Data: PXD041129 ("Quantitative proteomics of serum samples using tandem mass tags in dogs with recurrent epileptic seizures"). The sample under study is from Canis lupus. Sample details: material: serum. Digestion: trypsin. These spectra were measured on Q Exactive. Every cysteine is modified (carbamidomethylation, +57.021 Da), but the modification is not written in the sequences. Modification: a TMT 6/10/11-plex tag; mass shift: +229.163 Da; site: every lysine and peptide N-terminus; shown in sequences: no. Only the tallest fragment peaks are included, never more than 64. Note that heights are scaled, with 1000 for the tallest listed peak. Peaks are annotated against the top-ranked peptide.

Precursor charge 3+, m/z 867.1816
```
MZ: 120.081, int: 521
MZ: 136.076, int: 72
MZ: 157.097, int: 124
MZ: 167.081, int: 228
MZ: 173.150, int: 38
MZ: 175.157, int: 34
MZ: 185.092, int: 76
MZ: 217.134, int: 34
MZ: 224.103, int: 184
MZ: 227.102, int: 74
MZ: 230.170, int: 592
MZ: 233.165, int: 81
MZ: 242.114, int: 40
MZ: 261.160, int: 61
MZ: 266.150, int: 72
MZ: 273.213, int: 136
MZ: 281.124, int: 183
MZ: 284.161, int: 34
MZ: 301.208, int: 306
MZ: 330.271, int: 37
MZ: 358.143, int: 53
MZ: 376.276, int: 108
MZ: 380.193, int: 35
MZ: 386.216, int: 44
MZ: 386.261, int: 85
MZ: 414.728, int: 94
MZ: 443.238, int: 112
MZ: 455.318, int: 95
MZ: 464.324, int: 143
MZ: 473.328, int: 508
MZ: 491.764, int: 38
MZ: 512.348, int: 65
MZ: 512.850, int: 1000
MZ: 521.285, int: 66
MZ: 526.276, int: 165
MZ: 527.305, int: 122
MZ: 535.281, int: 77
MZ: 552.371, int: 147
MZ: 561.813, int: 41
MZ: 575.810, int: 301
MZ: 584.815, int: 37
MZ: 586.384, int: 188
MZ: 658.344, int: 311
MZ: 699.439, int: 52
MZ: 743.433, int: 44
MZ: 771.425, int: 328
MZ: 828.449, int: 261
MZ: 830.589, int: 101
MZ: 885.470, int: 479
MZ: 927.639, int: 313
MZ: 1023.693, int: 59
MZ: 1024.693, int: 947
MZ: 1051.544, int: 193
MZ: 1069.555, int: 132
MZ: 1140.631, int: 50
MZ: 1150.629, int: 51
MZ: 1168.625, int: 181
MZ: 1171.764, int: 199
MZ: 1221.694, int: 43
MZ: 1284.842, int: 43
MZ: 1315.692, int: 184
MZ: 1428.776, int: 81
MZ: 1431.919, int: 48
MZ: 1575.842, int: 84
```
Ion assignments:
- 512.850: y5++
- 1024.693: y5
- 230.170: whole tag
- 120.081: imm F
- 473.328: y2
- 885.470: b7
- 771.425: b5
- 927.639: y4
- 658.344: b4
- 301.208: b1
- 828.449: b6
- 167.081: internal PS-H2O
- 1171.764: y6
- 1051.544: b9-H2O
- 586.384: y6++
- 224.103: internal GPS-H2O
- 1315.692: b11
- 1168.625: b10
- 552.371: internal PPK
- 464.324: y4++
- 273.213: a1
- 1069.555: b9
- 157.097: internal PS-CO
- 527.305: b3
- 376.276: y1
- 830.589: y3
- 455.318: y2-H2O
- 1575.842: b13
- 233.165: internal FI-CO
- 1428.776: b12
- 185.092: internal PS
- 227.102: internal PE
- 266.150: internal PSV-H2O
- 261.160: internal FI
- 358.143: internal PEM
- 699.439: internal FPPK
- 1140.631: a10
- 1431.919: y8
- 743.433: a5
- 1284.842: y7
- 242.114: internal GPS
- 284.161: internal PSV
Peptide: APEMLGGPSVFIFPPKPK, high, 99%
Modifications: only the fixed ones
Theoretical neutral mass: 2598.5216 Da
Intensity explained: 84%
Cleavages seen: 15 of 17
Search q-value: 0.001
Neutral mass: 2598.523 Da
Cleavage: one end was not made by the enzyme
Residues whose order the peaks leave open: P2-E3, P8-S9